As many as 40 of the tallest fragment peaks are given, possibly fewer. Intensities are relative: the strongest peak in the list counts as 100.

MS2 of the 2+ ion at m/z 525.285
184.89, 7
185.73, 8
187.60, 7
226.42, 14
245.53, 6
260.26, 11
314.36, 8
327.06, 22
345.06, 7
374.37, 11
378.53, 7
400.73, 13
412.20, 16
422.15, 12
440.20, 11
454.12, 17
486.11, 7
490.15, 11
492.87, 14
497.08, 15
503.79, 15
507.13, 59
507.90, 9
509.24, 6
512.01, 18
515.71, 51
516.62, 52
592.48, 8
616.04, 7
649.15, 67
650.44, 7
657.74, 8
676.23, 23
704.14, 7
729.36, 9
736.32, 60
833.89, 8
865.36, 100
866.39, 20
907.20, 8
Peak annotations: [(865.36, "y8+"), (649.15, "y6+"), (736.32, "y7+"), (516.62, "parent-H2O++"), (676.23, "b7+"), (866.39, "y8+ isotope"), (260.26, "y2+"), (374.37, "y3+"), (440.20, "b5-H2O+"), (592.48, "y5+"), (184.89, "b2+")]
Ranked matches: {"LAESGAFNLK": 0.99}
Mods: none | Calculated mass: 1048.5553 Da | Intensity explained: 48% | Backbone bonds with an ion: 6 of 9 | Measured neutral mass: 1048.555 Da

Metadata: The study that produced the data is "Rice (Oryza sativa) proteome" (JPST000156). Sample: Oryza sativa. Digestion of the proteins employed trypsin. Which instrument? LTQ Orbitrap. Expect fragment mass errors of up to 0.5 m/z.